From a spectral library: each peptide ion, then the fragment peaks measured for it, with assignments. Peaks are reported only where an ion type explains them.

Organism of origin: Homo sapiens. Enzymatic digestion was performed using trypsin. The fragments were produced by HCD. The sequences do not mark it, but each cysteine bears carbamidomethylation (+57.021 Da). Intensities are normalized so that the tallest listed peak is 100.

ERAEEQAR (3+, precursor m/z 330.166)
84.045 43 immonium E-H2O
101.071 3 immonium Q
102.056 52 a1
112.088 7 immonium R-NH3
158.093 16 y1-NH3
175.120 100 y1
246.156 7 y2
268.141 6 b2-H2O
269.124 5 b2-NH3
286.152 17 b2
339.178 6 b3-H2O
357.189 5 b3
374.216 4 y3
468.221 7 b4-H2O
503.261 4 y4
Match confidence: secure

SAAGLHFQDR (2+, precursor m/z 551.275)
84.045 25 immonium Q-NH3
86.097 100 immonium L/I
101.072 38 immonium Q
110.072 47 immonium H
112.087 10 immonium R-NH3
120.081 57 immonium F
131.082 34 a2
159.077 43 b2
175.120 48 y1
200.104 8 internal-AAG
230.114 9 b3
242.150 11 internal-AGL
287.135 16 b4
290.148 7 y2
351.670 48 y5++
418.203 12 y3
436.723 17 y7++
472.244 29 y8++
507.759 7 y9++
565.275 41 y4
702.335 41 y5
872.440 16 y7
943.479 15 y8
Match confidence: secure

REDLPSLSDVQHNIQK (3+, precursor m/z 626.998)
130.087 71 y1-NH3
147.113 100 y1
173.129 16 internal-SL-CO
201.124 20 internal-SL
228.135 12 internal-VQ
252.110 59 internal-HN
257.162 17 y2-H2O
258.145 44 y2-NH3
275.173 15 y2
365.193 22 internal-VQH
401.179 53 b3
493.254 15 internal-QHNI
514.264 92 b4
621.324 16 prec-NH3+++
639.361 42 y5
670.358 12 a6
680.338 56 b6-H2O
689.338 14 b12++
698.349 95 b6
737.860 12 b13-NH3++
746.365 54 b13++
750.395 23 y6-NH3
767.418 18 y6
802.904 17 b14++
811.433 35 b7
981.509 17 y8
1013.492 75 b9
1068.545 26 y9
1112.555 13 b10
1240.627 26 b11
Match confidence: probable